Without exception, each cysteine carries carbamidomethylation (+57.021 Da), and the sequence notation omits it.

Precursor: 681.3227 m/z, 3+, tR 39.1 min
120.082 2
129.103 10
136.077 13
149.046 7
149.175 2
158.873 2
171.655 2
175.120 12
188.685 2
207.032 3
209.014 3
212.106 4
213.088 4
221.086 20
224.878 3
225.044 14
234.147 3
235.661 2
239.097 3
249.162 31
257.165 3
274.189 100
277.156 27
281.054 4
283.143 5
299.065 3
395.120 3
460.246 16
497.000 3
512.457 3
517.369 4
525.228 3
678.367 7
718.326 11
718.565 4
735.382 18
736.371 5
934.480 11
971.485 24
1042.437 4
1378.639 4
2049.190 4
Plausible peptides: {"KM[Oxidation]DGREYPDAQGFAADVR": "probable"}
Mods: oxidation on M2; Formula: C86H132N26O30S; Precursor mass error: +6.8 ppm; Bonds covered: 5 of 17; Source protein: Bromodomain-containing protein 3 (BRD3, Q15059); Protein positions: 364-381; Species: Homo sapiens; Order taken from the database: K1-D9, A10-Q11, F13-D16
Fragment matches:
| m/z | ion |
|---|---|
| 175.12 | y1 |
| 274.19 | y2 |
| 678.37 | y6 |
| 735.38 | y7 |
| 934.48 | y9 |
| 257.17 | y2-NH3 |
| 213.09 | int PD |
| 120.08 | imm F |
| 136.08 | imm Y |

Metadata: Sample origin: Homo sapiens. Cleaved with trypsin. Acquired with HCD fragmentation.